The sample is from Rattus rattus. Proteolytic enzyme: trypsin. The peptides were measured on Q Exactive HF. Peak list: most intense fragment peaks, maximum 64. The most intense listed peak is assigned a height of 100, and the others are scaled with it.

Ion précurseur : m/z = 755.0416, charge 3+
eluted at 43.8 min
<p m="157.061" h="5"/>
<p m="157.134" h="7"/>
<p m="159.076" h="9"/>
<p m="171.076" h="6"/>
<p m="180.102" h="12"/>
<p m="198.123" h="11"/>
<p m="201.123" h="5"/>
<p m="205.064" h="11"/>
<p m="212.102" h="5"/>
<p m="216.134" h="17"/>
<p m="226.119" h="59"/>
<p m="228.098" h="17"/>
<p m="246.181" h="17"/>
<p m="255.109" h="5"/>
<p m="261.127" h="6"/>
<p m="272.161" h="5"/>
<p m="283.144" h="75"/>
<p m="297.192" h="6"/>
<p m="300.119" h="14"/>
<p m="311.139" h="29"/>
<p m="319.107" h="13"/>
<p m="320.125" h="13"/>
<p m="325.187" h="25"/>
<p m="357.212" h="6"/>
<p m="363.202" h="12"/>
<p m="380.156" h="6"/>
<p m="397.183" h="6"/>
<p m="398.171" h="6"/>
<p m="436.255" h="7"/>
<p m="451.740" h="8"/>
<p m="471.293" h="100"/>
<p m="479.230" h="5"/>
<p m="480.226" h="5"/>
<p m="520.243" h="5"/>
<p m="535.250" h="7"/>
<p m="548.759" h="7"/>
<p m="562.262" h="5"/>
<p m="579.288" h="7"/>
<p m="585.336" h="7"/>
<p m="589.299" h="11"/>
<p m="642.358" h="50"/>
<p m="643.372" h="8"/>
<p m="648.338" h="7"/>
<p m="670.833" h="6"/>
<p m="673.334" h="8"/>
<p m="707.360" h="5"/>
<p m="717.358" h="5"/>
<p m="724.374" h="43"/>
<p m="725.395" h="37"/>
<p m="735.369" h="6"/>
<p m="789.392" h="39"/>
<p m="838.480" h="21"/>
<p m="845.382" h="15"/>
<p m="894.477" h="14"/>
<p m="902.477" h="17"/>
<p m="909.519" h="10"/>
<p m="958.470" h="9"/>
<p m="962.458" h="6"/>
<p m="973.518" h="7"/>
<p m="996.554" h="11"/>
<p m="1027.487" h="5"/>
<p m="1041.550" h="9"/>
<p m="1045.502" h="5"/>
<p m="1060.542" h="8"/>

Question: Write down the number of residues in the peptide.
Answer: 21 residues long.

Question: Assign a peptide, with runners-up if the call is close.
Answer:
1. YFSKFGDLSSASAIM[+15.9949]GNPQVK (confidence 0.99)

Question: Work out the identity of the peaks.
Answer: 159.076 -> SA internal | 198.123 -> PQ-CO internal | 201.123 -> LS internal | 205.064 -> M[+15.9949]G internal | 212.102 -> NP internal | 216.134 -> SK internal | 226.119 -> PQ internal | 246.181 -> y2 | 261.127 -> IM[+15.9949] internal | 272.161 -> SAI internal | 283.144 -> a2 | 311.139 -> b2 | 319.107 -> M[+15.9949]GN internal | 320.125 -> FGD internal | 325.187 -> PQV internal | 357.212 -> y3-NH3 | 363.202 -> FSK internal | 380.156 -> b3-H2O | 397.183 -> GNPQ internal | 398.171 -> b3 | 451.740 -> y8++ | 471.293 -> y4 | 585.336 -> y5 | 642.358 -> y6 | 673.334 -> b5 | 725.395 -> y7-CH4SO | 789.392 -> y7 | 838.480 -> y8-CH4SO | 845.382 -> b7 | 902.477 -> y8 | 909.519 -> y9-CH4SO | 958.470 -> b8 | 973.518 -> y9 | 996.554 -> y10-CH4SO | 1027.487 -> b9-H2O | 1045.502 -> b9 | 1060.542 -> y10